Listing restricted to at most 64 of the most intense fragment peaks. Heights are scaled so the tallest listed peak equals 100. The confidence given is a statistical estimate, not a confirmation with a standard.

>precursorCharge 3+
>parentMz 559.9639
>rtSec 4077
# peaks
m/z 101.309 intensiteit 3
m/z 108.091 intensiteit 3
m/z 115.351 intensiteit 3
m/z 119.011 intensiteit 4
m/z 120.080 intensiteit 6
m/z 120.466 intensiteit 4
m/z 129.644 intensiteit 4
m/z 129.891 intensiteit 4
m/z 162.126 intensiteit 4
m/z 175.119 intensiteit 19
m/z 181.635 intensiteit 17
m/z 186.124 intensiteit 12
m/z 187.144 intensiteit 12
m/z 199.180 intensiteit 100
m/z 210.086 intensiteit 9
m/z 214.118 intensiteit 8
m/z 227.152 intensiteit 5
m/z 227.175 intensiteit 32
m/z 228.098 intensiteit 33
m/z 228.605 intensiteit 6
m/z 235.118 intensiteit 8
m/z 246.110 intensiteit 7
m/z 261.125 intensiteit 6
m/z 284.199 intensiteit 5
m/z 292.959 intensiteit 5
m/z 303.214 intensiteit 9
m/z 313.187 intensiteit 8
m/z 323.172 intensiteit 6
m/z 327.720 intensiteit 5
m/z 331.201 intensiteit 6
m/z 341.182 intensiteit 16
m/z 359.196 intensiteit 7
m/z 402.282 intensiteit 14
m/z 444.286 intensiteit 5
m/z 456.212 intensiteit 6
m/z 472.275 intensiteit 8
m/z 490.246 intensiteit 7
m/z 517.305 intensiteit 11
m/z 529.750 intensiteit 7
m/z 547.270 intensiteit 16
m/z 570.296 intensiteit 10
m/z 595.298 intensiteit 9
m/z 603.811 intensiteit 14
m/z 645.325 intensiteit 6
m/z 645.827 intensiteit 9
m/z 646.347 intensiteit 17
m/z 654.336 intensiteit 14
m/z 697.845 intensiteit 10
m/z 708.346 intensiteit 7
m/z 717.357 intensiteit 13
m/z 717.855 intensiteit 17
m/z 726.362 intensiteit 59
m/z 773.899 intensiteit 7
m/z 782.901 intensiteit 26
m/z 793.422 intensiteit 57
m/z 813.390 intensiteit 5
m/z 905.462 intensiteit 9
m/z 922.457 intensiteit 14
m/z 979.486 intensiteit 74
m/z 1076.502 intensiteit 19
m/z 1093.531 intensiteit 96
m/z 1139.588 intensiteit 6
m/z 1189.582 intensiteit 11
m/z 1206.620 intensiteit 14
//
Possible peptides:
  ILGSTLNGEFEDVKR (prob. 0.99)
Error: -2.1 ppm; Matched intensity: 78%; Backbone bonds with an ion: 14 of 14; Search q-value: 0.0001; Observed mass: 1676.870 Da; Peptide ends: one end was not made by the enzyme; Order not fixed by the main ion series: none
Identified fragments: {"F immonium": 120.080, "y1": 175.119, "a2": 199.180, "b2": 227.175, "int. GST-H2O": 228.098, "int. GST": 246.110, "b3": 284.199, "y2": 303.214, "y3": 402.282, "b5": 472.275, "y8 2+": 490.246, "y4": 517.305, "y9 2+": 547.270, "y10-NH3 2+": 595.298, "y10 2+": 603.811, "y11-H2O 2+": 645.325, "y11-NH3 2+": 645.827, "y5": 646.347, "y11 2+": 654.336, "y12 2+": 697.845, "y13-H2O 2+": 717.357, "y13-NH3 2+": 717.855, "y13 2+": 726.362, "y14-H2O 2+": 773.899, "y14 2+": 782.901, "y6": 793.422, "y7": 922.457, "y8": 979.486, "y9-NH3": 1076.502, "y9": 1093.531, "y10-NH3": 1189.582, "y10": 1206.620}

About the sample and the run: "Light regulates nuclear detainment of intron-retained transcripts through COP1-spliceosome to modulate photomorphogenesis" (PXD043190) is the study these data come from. The analysed material came from Arabidopsis thaliana. Sample details: genotype: DCS1 overexpression (YFP tag); treatment: immunoprecipitation bait DCS1 (YFP tag). Protease used: trypsin. Fragmentation by HCD; spectra measured on Orbitrap Fusion.